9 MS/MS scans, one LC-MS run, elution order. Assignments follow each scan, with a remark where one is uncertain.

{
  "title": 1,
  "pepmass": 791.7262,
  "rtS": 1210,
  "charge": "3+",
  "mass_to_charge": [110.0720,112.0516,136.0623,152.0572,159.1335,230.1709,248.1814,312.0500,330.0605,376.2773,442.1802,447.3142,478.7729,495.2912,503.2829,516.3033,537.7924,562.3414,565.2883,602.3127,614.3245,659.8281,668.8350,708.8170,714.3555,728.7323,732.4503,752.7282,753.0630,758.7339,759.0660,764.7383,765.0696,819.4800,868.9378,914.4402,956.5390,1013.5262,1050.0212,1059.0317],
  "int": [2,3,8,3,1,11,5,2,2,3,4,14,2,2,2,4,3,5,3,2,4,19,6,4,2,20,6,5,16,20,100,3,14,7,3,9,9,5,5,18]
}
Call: [TMT6plex]-SNK[TMT6plex]GC[Carbamidomethyl]S[Phospho]EDHSGLDAK[TMT6plex] at M+1 - likely, 80%; or [TMT6plex]-S[Phospho]NK[TMT6plex]GC[Carbamidomethyl]SEDHSGLDAK[TMT6plex] at M+1 - unlikely, 20%
The peaks do not settle the modification site.
Measured neutral mass: 2372.157 Da (M+1 peak)
Assigned peaks (first sequence):
H immonium	110.0720
cleaved tag	230.1709
y1	376.2773
y2	447.3142
y7^2+	478.7729
b5^2+	503.2829
b6-H3PO4^2+	537.7924
y3	562.3414
b7-H3PO4^2+	602.3127
b8-H3PO4^2+	659.8281
b8^2+	708.8170
y5	732.4503
prec-H3PO4^3+	758.7339
prec-H3PO4^3+ 13C	759.0660
y6	819.4800
b13-H3PO4^2+	914.4402
y7	956.5390

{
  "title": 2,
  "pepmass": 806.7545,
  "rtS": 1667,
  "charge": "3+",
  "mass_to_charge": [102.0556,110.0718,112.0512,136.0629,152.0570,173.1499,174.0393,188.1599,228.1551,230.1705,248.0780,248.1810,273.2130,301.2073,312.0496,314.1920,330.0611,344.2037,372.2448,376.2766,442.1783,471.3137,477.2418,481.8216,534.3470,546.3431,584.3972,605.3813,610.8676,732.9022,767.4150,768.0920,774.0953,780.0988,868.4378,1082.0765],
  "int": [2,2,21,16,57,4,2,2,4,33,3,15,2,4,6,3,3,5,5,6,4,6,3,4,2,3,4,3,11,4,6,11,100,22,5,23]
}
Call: [TMT6plex]-AAVLSDS[Phospho]EDEEK[TMT6plex]ASAK[TMT6plex] at M+1 - probable, 85%; or [TMT6plex]-AAVLS[Phospho]DSEDEEK[TMT6plex]ASAK[TMT6plex] at M+1 - unlikely, 15%
The peaks do not settle the modification site.
Bond coverage: 11 of 15
Measured neutral mass: 2417.242 Da (M+1 peak)
Residues whose order the peaks leave open: S5-S7, E8-D9, S14-A15
Assigned peaks (first sequence):
E immonium	102.0556
cleaved tag	230.1705
a1	273.2130
b1	301.2073
b2	372.2448
y1	376.2766
b3	471.3137
y5^2+	481.8216
y3	534.3470
y6^2+	546.3431
b4	584.3972
y4	605.3813
y7^2+	610.8676
y9^2+	732.9022
y10-H3PO4^2+	767.4150
y12-H3PO4^2+	868.4378

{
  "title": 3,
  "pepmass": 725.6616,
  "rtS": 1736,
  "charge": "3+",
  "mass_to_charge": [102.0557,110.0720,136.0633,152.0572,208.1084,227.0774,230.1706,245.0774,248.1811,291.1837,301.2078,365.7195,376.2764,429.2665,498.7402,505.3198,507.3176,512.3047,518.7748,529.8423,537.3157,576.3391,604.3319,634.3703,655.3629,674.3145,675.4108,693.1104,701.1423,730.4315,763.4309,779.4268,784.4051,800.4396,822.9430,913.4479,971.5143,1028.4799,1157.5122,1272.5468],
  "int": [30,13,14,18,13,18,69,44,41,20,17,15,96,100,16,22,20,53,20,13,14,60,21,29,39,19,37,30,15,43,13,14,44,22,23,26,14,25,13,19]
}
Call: [TMT6plex]-AQPEEEDEDEVS[Phospho]MK[TMT6plex] at M+1 - confident, 99%
Bond coverage: 11 of 13
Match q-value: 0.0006
Measured neutral mass: 2173.963 Da (M+1 peak)
Residues whose order the peaks leave open: P3-E4, E10-V11
Assigned peaks:
E immonium	102.0557
cleaved tag	230.1706
int(ED)	245.0774
b1	301.2078
y1	376.2764
b2	429.2665
y2	507.3176
y3-H3PO4	576.3391
b4	655.3629
y3	674.3145
y4-H3PO4	675.4108
b5	784.4051
b6	913.4479
b7	1028.4799
b8	1157.5122
b9	1272.5468

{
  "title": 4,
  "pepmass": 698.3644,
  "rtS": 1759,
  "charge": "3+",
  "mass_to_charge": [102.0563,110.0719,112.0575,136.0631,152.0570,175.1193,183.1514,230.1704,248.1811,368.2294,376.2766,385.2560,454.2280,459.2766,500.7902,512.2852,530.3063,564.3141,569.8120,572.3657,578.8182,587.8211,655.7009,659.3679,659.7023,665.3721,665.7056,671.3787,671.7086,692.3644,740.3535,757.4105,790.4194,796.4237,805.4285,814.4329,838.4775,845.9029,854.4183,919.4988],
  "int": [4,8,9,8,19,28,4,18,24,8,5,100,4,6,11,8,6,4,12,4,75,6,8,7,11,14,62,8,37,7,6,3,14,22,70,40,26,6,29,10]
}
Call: [TMT6plex]-TQLSQGRSS[Phospho]PQLDPLR at M+1 - likely, 75%; or [TMT6plex]-TQLSQGRS[Phospho]SPQLDPLR at M+1 - unlikely, 10%
The peaks do not settle the modification site.
Measured neutral mass: 2092.071 Da (M+1 peak)
Assigned peaks (first sequence):
y1	175.1193
cleaved tag	230.1704
y3-NH3	368.2294
y3	385.2560
int(PQLD)	454.2280
b2	459.2766
b7^2+	500.7902
b3	572.3657
b9-H3PO4^2+	578.8182
prec-H3PO4^3+	665.3721
prec-H3PO4^3+ 13C	665.7056
b13-H3PO4^2+	805.4285
y7	838.4775
b13-NH3^2+	845.9029
b13^2+	854.4183

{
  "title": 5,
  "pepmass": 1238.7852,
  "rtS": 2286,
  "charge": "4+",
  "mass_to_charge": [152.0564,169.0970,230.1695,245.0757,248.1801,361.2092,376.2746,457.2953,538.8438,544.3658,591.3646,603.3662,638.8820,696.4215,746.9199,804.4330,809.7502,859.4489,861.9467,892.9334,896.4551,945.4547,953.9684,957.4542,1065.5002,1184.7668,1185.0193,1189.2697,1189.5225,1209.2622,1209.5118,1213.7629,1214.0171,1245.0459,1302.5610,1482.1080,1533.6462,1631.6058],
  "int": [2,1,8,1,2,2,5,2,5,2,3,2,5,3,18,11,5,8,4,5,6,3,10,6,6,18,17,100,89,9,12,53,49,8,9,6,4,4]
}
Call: [TMT6plex]-MAGQEIPEEGREVEEFS[Phospho]EDDDEDDS[Phospho]DDSEAEK[TMT6plex]QSQK[TMT6plex] at M+2 - probable, 90%
Bond coverage: 12 of 35
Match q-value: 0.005
Measured neutral mass: 4951.112 Da (M+2 peak)
Residues whose order the peaks leave open: A2-I6, P7-E14, F16-S25, S28-E29, K32-Q33, S34-Q35
Assigned peaks:
cleaved tag	230.1695
b1	361.2092
y1	376.2746
y5^2+	538.8438
y3	591.3646
y6^2+	603.3662
y7^2+	638.8820
y9^2+	746.9199
y10^2+	804.4330
b6	859.4489
y11^2+	861.9467
b14^2+	892.9334
y12-H3PO4^2+	896.4551
y13-H3PO4^2+	953.9684
b15^2+	957.4542
b17-H3PO4^2+	1065.5002
b20-H3PO4^2+	1245.0459
b21-H3PO4^2+	1302.5610
b24-H3PO4^2+	1482.1080

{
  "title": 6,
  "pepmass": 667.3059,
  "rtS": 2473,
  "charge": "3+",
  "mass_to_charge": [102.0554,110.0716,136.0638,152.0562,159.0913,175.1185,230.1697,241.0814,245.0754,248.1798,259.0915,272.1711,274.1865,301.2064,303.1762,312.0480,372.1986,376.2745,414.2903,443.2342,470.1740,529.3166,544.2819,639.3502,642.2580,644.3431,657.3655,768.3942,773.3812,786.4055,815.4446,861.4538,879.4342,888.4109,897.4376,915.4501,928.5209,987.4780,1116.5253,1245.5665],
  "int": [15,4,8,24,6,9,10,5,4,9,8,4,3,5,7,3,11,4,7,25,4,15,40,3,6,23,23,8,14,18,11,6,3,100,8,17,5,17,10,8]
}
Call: [TMT6plex]-ALDDEDVEELTAS[Phospho]QR - confident, 99%
Bond coverage: 13 of 14
Measured neutral mass: 1998.896 Da
Residues whose order the peaks leave open: T11-A12
Assigned peaks:
E immonium	102.0554
y1	175.1185
cleaved tag	230.1697
int(EE-H2O)	241.0814
int(DE)	245.0754
int(EE)	259.0915
b1	301.2064
y2	303.1762
y3-H3PO4	372.1986
b2	414.2903
y4-H3PO4	443.2342
y3	470.1740
b3	529.3166
y5-H3PO4	544.2819
y5	642.2580
b4	644.3431
y6-H3PO4	657.3655
b5	773.3812
y7-H3PO4	786.4055
b6	888.4109
y8-H3PO4	915.4501
b7	987.4780
b8	1116.5253
b9	1245.5665

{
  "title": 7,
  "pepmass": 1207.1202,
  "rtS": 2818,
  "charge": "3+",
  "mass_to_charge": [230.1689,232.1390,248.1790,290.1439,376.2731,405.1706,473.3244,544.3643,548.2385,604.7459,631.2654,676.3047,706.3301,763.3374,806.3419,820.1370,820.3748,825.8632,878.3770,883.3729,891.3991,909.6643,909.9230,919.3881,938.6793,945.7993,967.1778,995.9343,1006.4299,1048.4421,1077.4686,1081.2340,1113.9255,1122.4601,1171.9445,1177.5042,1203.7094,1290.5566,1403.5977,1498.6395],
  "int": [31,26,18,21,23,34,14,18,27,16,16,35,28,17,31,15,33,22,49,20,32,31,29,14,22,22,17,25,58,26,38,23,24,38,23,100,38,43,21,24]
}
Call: [TMT6plex]-MESEGGAEDS[Phospho]AEEGDPLDDDVNEDQGDDQLE - possible, 60%
Measured neutral mass: 3618.339 Da
Assigned peaks:
cleaved tag	230.1689
b4	706.3301
b5	763.3374
b6	820.3748
b7	891.3991

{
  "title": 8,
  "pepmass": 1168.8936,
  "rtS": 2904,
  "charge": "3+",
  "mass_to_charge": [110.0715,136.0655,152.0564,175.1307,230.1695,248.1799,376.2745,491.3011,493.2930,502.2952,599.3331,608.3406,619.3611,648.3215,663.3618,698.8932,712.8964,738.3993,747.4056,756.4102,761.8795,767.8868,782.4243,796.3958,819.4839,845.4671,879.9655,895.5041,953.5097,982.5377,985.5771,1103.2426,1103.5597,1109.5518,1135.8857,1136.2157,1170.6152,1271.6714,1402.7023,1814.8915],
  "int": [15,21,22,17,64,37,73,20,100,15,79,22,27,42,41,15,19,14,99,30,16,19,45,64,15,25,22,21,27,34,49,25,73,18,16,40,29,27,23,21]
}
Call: [TMT6plex]-SGK[TMT6plex]QGS[Phospho]PDQVS[Phospho]PVSEMTSTSLYQDK[TMT6plex] at M+1 - possible, 60%; or [TMT6plex]-S[Phospho]GK[TMT6plex]QGSPDQVS[Phospho]PVSEMTSTSLYQDK[TMT6plex] at M+1 - unlikely, 35%
The peaks do not settle the modification site.
Measured neutral mass: 3503.659 Da (M+1 peak)
Assigned peaks (first sequence):
cleaved tag	230.1695
y1	376.2745
y2	491.3011
b6-H3PO4^2+	493.2930
b8-H3PO4^2+	599.3331
y3	619.3611
b8^2+	648.3215
b9-H3PO4^2+	663.3618
b10-H3PO4^2+	712.8964
b10^2+	761.8795
y4	782.4243
b11-H3PO4^2+	796.3958
y5	895.5041
y6	982.5377
b6-H3PO4	985.5771
prec-H3PO4^3+	1135.8857
prec-H3PO4^3+ 13C	1136.2157
y8	1170.6152
y9	1271.6714
y10	1402.7023
y14	1814.8915

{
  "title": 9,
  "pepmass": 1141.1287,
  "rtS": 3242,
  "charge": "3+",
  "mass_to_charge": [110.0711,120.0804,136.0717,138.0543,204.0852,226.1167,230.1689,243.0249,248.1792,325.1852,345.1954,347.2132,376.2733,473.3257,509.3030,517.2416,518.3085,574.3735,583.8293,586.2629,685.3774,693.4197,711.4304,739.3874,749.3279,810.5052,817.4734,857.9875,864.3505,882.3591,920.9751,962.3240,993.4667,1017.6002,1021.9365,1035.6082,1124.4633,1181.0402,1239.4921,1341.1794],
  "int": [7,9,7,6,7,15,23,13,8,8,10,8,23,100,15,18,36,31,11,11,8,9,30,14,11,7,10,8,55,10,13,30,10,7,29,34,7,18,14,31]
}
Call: [TMT6plex]-DGDS[Phospho]YDPYDFS[Phospho]DTEEEMPQVHTPK[TMT6plex] at M+1 - likely, 75%; or [TMT6plex]-DGDS[Phospho]YDPYDFSDT[Phospho]EEEMPQVHTPK[TMT6plex] at M+1 - unlikely, 25%
The peaks do not settle the modification site.
Measured neutral mass: 3420.364 Da (M+1 peak)
Assigned peaks (first sequence):
H immonium	110.0711
F immonium	120.0804
int(PQ)	226.1167
cleaved tag	230.1689
int(PQV)	325.1852
b1	345.1954
y4-H2O^2+	347.2132
y1	376.2733
y2	473.3257
y7-H2O^2+	509.3030
b3	517.2416
y7^2+	518.3085
y3	574.3735
y8^2+	583.8293
b4-H3PO4	586.2629
y4-H2O	693.4197
y4	711.4304
b5-H3PO4	749.3279
y5	810.5052
b6-H3PO4	864.3505
b6	962.3240
y15-H3PO4^2+	993.4667
y7-H2O	1017.6002
y7	1035.6082
b8-H3PO4	1124.4633
y18-H3PO4^2+	1181.0402
b9-H3PO4	1239.4921

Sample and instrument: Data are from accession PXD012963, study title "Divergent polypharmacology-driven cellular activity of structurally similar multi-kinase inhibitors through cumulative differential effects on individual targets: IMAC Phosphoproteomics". Source organism: Homo sapiens. The study compares two structurally related multi-kinase inhibitors, foretinib and cabozantinib, in lung cancer cells to explain their different anticancer activity. This dataset holds IMAC phosphoproteomics of H1155 cells treated with either drug or DMSO in duplicate, with all six samples combined in one TMT 6-plex pool and split into fractions. Conditions of this sample: strain: NCI-H1155; material: cells; health: lung cancer cell line; dose: 1 µM; time: 3 h; extract: IMAC phosphopeptide enrichment; tmt channels: DMSO vehicle, foretinib, cabozantinib (duplicates each). Digestion was done with trypsin. Recorded on Q Exactive.